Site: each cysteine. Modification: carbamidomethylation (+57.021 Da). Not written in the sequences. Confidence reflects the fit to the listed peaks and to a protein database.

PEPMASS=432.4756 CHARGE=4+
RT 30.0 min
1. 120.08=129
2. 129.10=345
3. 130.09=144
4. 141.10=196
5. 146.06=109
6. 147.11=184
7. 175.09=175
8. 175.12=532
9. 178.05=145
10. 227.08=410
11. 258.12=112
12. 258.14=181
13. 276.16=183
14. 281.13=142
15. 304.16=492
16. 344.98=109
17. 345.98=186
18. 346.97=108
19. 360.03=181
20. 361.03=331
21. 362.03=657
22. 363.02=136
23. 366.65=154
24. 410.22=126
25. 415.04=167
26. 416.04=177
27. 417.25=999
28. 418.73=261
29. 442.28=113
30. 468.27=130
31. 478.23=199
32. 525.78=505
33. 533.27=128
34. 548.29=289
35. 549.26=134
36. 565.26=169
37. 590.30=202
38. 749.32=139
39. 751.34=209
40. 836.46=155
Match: KERPPLDVDEMLER
Confidence: almost certain, 99%
Could also be: none
Molecular formula: C73H123N21O25S; Theoretical neutral mass: 1725.8720 Da; Explained intensity: 41%; Source protein: NACHT, LRR and PYD domains-containing protein 2 (NLRP2, Q9NX02); Residues: 113-126; Taxon: Homo sapiens; Observed mass: 1725.873 Da; Order not fixed by the main ion series: K1-E2, R3-D7
Fragment ions:
1. 120.08=129 <n/a>
2. 129.10=345 <n/a>
3. 130.09=144 <n/a>
4. 141.10=196 <n/a>
5. 146.06=109 <n/a>
6. 147.11=184 <n/a>
7. 175.09=175 <n/a>
8. 175.12=532 <y(1)>
9. 178.05=145 <n/a>
10. 227.08=410 <n/a>
11. 258.12=112 <n/a>
12. 258.14=181 <b(2)>
13. 276.16=183 <n/a>
14. 281.13=142 <n/a>
15. 304.16=492 <y(2)>
16. 344.98=109 <n/a>
17. 345.98=186 <n/a>
18. 346.97=108 <n/a>
19. 360.03=181 <n/a>
20. 361.03=331 <n/a>
21. 362.03=657 <n/a>
22. 363.02=136 <n/a>
23. 366.65=154 <n/a>
24. 410.22=126 <b(7)-NH3(2+)>
25. 415.04=167 <n/a>
26. 416.04=177 <n/a>
27. 417.25=999 <y(3)>
28. 418.73=261 <b(7)(2+)>
29. 442.28=113 <n/a>
30. 468.27=130 <b(8)(2+)>
31. 478.23=199 <n/a>
32. 525.78=505 <b(9)(2+)>
33. 533.27=128 <n/a>
34. 548.29=289 <y(4)>
35. 549.26=134 <n/a>
36. 565.26=169 <n/a>
37. 590.30=202 <b(10)(2+)>
38. 749.32=139 <n/a>
39. 751.34=209 <n/a>
40. 836.46=155 <b(7)>

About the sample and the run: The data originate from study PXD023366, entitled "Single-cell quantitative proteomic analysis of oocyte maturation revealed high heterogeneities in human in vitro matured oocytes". The sample was sourced from Homo sapiens. Digested with trypsin. Precursors were fragmented using HCD; instrument: Q Exactive HF.